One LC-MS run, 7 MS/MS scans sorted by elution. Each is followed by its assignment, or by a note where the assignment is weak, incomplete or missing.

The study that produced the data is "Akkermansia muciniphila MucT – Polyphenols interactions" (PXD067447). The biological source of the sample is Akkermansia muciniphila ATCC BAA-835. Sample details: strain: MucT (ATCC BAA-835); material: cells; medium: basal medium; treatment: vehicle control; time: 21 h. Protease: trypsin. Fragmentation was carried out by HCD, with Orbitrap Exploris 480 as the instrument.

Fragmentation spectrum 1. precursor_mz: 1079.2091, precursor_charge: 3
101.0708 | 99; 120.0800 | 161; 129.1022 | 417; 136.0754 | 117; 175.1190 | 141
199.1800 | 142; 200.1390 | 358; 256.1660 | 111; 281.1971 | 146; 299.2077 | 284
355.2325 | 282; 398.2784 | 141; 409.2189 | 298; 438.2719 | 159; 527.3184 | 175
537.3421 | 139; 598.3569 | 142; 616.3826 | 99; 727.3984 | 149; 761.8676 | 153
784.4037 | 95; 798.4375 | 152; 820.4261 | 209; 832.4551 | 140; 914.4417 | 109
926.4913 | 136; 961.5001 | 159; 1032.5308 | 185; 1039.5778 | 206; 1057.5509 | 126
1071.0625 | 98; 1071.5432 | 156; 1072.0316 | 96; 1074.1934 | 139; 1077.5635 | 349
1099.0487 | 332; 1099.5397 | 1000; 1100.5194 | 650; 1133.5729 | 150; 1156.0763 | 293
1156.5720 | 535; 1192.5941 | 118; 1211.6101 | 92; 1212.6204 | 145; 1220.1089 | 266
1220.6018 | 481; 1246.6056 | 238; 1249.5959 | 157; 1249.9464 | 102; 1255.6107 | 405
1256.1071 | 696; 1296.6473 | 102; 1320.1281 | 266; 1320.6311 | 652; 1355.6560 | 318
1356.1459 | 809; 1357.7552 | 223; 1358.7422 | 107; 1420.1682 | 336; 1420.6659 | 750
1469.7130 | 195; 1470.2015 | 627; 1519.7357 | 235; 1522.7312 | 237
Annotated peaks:
| m/z | ion |
|---|---|
| 175.1190 | y1 |
| 409.2189 | y3 |
| 1077.5635 | y10 |
| 1192.5941 | y11 |
| 200.1390 | b2 |
| 299.2077 | b3 |
| 398.2784 | b4 |
| 527.3184 | b5 |
| 598.3569 | b6 |
| 727.3984 | b7 |
| 798.4375 | b8 |
| 926.4913 | b9 |
| 1039.5778 | b10 |
| 1246.6056 | y23-NH3^2+ |
| 281.1971 | b3-H2O |
| 1099.5397 | b21-H2O^2+ |
| 1156.5720 | b22-H2O^2+ |
| 101.0708 | Imm-Q |
| 120.0800 | Imm-F |
| 136.0754 | Imm-Y |
Sequences that fit: {"AKVVEAEAQIPMAMAEAFRN(deam)GNLGVLDYAR": "85%"}

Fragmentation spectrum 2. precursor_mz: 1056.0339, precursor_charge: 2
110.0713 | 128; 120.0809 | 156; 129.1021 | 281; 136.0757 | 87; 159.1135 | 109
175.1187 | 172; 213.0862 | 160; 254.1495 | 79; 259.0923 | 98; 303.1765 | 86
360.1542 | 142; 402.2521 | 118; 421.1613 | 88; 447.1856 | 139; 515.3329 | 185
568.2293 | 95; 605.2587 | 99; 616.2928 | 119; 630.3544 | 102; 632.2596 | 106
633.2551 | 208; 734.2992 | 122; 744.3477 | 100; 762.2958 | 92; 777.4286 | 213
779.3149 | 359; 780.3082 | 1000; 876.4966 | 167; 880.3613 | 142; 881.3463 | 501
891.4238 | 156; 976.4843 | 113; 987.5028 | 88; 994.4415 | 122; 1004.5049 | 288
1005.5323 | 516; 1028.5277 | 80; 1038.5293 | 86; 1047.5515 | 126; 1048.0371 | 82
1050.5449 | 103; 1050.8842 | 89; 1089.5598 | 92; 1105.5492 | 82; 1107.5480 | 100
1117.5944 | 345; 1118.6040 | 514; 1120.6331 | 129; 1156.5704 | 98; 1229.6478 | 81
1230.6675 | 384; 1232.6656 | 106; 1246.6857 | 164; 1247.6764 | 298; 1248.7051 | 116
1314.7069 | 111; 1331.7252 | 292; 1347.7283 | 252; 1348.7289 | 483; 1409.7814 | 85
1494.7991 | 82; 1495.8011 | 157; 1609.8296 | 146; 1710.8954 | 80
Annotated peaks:
| m/z | ion |
|---|---|
| 175.1187 | y1 |
| 303.1765 | y2 |
| 402.2521 | y3 |
| 515.3329 | y4 |
| 630.3544 | y5 |
| 777.4286 | y6 |
| 876.4966 | y7 |
| 1005.5323 | y8 |
| 1118.6040 | y9 |
| 1246.6857 | y10 |
| 1347.7283 | y11 |
| 1494.7991 | y12 |
| 1609.8296 | y13 |
| 1710.8954 | y14 |
| 1229.6478 | y10-NH3 |
| 254.1495 | b3-H2O |
| 120.0809 | Imm-F |
Sequences that fit: {"ISAETN(deam)FTQIEVFDIVQR": "55%", "ISAETNFTQ(deam)IEVFDIVQR": "35%"}

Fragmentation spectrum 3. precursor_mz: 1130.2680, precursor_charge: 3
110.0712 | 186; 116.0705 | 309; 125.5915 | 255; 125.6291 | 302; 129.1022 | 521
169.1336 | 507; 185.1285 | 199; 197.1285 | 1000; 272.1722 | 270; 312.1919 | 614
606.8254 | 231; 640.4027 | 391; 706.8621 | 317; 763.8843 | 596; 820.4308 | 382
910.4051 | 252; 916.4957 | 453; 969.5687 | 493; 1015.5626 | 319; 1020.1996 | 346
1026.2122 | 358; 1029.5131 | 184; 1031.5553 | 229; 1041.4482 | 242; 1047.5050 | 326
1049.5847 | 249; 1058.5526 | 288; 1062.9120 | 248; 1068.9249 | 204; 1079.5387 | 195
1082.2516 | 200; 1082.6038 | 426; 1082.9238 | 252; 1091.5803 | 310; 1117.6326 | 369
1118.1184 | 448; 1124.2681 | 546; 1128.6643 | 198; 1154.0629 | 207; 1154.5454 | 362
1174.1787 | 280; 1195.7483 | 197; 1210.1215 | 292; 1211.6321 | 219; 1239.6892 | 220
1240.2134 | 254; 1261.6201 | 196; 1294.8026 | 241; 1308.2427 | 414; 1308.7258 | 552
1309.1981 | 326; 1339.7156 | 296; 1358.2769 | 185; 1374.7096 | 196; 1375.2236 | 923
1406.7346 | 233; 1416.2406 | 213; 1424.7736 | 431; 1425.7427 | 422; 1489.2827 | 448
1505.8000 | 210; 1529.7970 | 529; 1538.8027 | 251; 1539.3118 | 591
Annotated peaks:
| m/z | ion |
|---|---|
| 969.5687 | y9 |
| 1195.7483 | y11 |
| 1294.8026 | y12 |
| 1117.6326 | y22^2+ |
| 1174.1787 | y23^2+ |
| 1239.6892 | y24^2+ |
| 1308.2427 | y25^2+ |
| 910.4051 | b8 |
| 1041.4482 | b9 |
| 1154.5454 | b10 |
| 1047.5050 | b20^2+ |
| 1210.1215 | b23^2+ |
| 129.1022 | y1-H2O |
| 1406.7346 | y27-NH3^2+ |
| 1124.2681 | precursor-NH3^3+ |
| 110.0712 | Imm-H |
Sequences that fit: {"MAIENDVHMIGMSSLAAGHKVLLPALVEELAK isolated at M+1": "60%"}

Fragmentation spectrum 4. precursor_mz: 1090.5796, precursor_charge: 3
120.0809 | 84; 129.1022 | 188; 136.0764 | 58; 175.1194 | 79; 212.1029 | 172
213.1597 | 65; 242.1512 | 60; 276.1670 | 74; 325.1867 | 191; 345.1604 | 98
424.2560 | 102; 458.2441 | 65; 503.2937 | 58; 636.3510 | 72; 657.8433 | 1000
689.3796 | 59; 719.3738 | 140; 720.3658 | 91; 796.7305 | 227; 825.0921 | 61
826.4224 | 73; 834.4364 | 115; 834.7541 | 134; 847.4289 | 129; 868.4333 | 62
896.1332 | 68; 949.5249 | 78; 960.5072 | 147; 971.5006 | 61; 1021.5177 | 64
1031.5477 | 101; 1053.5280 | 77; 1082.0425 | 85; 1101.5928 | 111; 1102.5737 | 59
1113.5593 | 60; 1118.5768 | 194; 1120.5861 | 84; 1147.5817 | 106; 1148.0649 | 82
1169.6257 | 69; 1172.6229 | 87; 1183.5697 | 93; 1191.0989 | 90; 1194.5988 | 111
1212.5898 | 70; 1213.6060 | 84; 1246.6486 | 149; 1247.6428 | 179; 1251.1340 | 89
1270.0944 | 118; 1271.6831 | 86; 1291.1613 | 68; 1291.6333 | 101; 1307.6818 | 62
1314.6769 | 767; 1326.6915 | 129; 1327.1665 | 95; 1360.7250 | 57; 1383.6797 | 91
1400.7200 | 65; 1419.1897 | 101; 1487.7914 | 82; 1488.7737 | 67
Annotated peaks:
| m/z | ion |
|---|---|
| 175.1194 | y1 |
| 636.3510 | y5 |
| 1021.5177 | y10 |
| 1120.5861 | y11 |
| 1314.6769 | y13 |
| 657.8433 | y13^2+ |
| 213.1597 | b2 |
| 1101.5928 | b12 |
| 1172.6229 | b13 |
| 1271.6831 | b14 |
| 1102.5737 | y11-H2O |
| 325.1867 | PNL internal |
| 424.2560 | PNLV internal |
| 120.0809 | Imm-F |
| 136.0764 | Imm-Y |
Sequences that fit: {"LVAPLSSASFAGAVIM(ox)PNLVPPVADAGAVQAYR isolated at M+1": "90%"}

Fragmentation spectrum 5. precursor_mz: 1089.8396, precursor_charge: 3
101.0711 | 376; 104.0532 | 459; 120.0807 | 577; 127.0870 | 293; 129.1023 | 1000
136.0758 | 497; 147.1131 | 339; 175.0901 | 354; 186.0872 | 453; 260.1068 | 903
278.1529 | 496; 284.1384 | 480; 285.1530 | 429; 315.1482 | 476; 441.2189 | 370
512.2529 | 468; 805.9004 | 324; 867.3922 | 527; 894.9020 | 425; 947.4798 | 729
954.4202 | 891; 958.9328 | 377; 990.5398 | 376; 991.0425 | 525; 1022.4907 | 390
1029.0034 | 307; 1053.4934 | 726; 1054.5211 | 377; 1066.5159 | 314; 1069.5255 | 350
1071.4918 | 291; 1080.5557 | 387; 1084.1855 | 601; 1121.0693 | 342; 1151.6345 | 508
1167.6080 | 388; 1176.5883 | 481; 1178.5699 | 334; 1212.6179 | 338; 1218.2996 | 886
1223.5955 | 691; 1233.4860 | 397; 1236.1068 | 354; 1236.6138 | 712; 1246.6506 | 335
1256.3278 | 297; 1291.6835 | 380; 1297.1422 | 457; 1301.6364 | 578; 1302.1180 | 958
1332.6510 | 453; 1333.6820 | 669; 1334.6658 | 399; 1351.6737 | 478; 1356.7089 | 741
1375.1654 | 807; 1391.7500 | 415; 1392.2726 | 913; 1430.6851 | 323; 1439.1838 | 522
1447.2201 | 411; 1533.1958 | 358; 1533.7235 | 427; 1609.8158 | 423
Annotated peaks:
| m/z | ion |
|---|---|
| 147.1131 | y1 |
| 278.1529 | y2 |
| 441.2189 | y3 |
| 512.2529 | y4 |
| 867.3922 | y7 |
| 954.4202 | y8 |
| 1053.4934 | y9 |
| 1223.5955 | y11 |
| 1351.6737 | y12 |
| 1167.6080 | y20^2+ |
| 1236.1068 | y21^2+ |
| 1301.6364 | y22^2+ |
| 1375.1654 | y23^2+ |
| 1439.1838 | y24^2+ |
| 1533.1958 | y26^2+ |
| 260.1068 | b3 |
| 1233.4860 | b11 |
| 894.9020 | b15^2+ |
| 958.9328 | b16^2+ |
| 129.1023 | y1-H2O |
| 1430.6851 | y24-NH3^2+ |
| 175.0901 | a2 |
| 101.0711 | Imm-Q |
| 104.0532 | Imm-M |
| 120.0807 | Imm-F |
| 136.0758 | Imm-Y |
| 1236.6138 | y21^2+ isotope |
Sequences that fit: {"AMGMQFMDDAIWQKLQQGIVSPEEAYMK, carrying a sodium ion in place of a proton (+21.982 Da) at an undetermined site": "90%"}

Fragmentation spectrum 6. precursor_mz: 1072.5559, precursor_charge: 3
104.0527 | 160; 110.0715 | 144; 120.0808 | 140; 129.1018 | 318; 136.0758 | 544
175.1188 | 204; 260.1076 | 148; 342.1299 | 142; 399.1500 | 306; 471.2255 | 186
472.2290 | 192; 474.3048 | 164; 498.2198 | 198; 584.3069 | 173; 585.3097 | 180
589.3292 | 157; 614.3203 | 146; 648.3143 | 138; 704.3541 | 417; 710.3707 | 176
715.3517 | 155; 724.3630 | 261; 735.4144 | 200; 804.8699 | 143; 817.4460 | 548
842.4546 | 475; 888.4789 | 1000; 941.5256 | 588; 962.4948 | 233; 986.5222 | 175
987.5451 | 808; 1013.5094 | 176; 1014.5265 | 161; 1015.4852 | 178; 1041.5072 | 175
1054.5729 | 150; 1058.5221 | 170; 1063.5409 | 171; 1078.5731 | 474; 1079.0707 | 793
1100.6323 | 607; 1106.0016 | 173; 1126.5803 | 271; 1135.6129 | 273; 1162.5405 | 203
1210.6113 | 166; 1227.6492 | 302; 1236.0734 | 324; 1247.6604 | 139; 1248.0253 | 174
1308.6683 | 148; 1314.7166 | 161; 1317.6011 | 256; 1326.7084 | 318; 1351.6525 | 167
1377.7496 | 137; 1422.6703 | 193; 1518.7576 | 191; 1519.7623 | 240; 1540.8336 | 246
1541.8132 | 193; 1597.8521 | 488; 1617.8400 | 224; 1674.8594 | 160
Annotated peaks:
| m/z | ion |
|---|---|
| 175.1188 | y1 |
| 474.3048 | y4 |
| 589.3292 | y5 |
| 704.3541 | y6 |
| 817.4460 | y7 |
| 888.4789 | y8 |
| 987.5451 | y9 |
| 1100.6323 | y10 |
| 1314.7166 | y12 |
| 1540.8336 | y14 |
| 1597.8521 | y15 |
| 735.4144 | b7 |
| 1013.5094 | b9 |
| 1126.5803 | b10 |
| 1227.6492 | b11 |
| 614.3203 | b11^2+ |
| 724.3630 | b13^2+ |
| 1518.7576 | b14 |
| 1617.8400 | b15 |
| 1674.8594 | b16 |
| 1210.6113 | b11-NH3 |
| 715.3517 | b13-H2O^2+ |
| 1247.6604 | b24-NH3^2+ |
| 342.1299 | PED internal |
| 399.1500 | GPED internal |
| 110.0715 | Imm-H |
| 136.0758 | Imm-Y |
| 1519.7623 | b14 isotope |
Sequences that fit: {"AQLVSHVYDLTYGAVGPEDVLVALDDSIVR isolated at M+1": "50%", "AQLVSHVYDLTYGAVGPEDVLVAIDDSIVR isolated at M+1": "50%"}

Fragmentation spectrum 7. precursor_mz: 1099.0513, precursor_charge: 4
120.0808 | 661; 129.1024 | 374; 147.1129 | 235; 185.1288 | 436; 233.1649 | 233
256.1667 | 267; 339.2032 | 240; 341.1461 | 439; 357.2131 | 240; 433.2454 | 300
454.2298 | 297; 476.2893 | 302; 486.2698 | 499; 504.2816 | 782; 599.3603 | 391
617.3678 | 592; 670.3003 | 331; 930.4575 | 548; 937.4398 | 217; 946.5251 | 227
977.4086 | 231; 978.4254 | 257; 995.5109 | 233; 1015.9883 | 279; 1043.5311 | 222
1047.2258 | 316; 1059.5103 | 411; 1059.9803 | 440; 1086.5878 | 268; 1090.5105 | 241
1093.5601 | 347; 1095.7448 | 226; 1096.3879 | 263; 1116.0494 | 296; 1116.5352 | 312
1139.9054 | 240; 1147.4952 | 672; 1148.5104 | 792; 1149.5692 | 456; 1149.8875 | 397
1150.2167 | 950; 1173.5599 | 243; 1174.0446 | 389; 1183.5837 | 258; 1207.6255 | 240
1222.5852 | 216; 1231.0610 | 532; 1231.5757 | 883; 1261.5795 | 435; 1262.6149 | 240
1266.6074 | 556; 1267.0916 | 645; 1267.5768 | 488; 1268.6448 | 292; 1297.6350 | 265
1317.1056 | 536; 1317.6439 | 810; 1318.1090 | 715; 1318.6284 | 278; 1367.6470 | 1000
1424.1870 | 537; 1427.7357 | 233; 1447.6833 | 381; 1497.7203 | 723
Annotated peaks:
| m/z | ion |
|---|---|
| 147.1129 | y1 |
| 995.5109 | y8 |
| 930.4575 | y15^2+ |
| 1015.9883 | y17^2+ |
| 1059.5103 | y18^2+ |
| 1116.0494 | y19^2+ |
| 1173.5599 | y20^2+ |
| 1231.0610 | y21^2+ |
| 1266.6074 | y22^2+ |
| 1317.1056 | y23^2+ |
| 1367.6470 | y24^2+ |
| 1424.1870 | y25^2+ |
| 1497.7203 | y26^2+ |
| 1149.8875 | y30^3+ |
| 1183.5837 | y31^3+ |
| 185.1288 | b2 |
| 256.1667 | b3 |
| 357.2131 | b4 |
| 504.2816 | b5 |
| 617.3678 | b6 |
| 946.5251 | b9 |
| 129.1024 | y1-H2O |
| 339.2032 | b4-H2O |
| 486.2698 | b5-H2O |
| 599.3603 | b6-H2O |
| 1268.6448 | b12-H2O |
| 476.2893 | a5 |
| 341.1461 | PDQ internal |
| 433.2454 | ATFI internal |
| 454.2298 | PDQI internal |
| 120.0808 | Imm-F |
| 1150.2167 | y30^3+ isotope |
Sequences that fit: {"LAATFILDTPDQIFLTTADDLSGNPDFHRPDC(pam)FCTPILK": "65%"}